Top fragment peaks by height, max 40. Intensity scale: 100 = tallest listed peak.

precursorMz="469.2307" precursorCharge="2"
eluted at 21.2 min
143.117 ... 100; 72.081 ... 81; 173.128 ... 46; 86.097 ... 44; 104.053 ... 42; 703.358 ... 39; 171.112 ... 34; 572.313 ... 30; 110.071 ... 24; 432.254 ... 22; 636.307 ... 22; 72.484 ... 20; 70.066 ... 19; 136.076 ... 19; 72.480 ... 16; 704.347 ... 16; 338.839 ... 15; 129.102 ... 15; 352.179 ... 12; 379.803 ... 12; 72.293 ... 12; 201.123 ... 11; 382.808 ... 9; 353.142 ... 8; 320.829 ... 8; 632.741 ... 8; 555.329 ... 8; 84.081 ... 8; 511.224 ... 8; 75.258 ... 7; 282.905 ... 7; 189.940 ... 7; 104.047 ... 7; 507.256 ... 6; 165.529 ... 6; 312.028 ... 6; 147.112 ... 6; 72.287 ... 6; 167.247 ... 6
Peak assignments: 432.254 y4, 636.307 y6 +GM[Oxidation], 171.112 b2 +AV, 572.313 y6-64, 703.358 y7-64, 143.117 a2, 173.128 int. IS-28, 201.123 int. IS, 72.081 immonium V, 86.097 immonium L/I, 104.053 immonium M
Rank 1: AVMGM[Oxidation]GISR - 85%
Mods: oxidation on M5; Formula: C37H68N12O12S2; Precursor mass error: -5.6 ppm; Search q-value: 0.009; Taxon: Nitrospira moscoviensis; Measured neutral mass: 936.447 Da; Order not shown by the fragments: A1-V2, G4-M5, G6-R9

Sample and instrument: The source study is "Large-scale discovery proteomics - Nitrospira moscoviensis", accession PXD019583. Sample species: Nitrospira moscoviensis. Sample conditions: run type: fraction series; strain: M-1; genome: NZ_CP011801.1; material: cells; medium: NOB mineral salts medium with nitrite; setting: membrane bioreactor, steady state; extract: soluble protein fraction, high pH reversed-phase fractionated; fraction: high pH fraction 5. The digest was prepared with trypsin. Spectra were acquired on Q Exactive.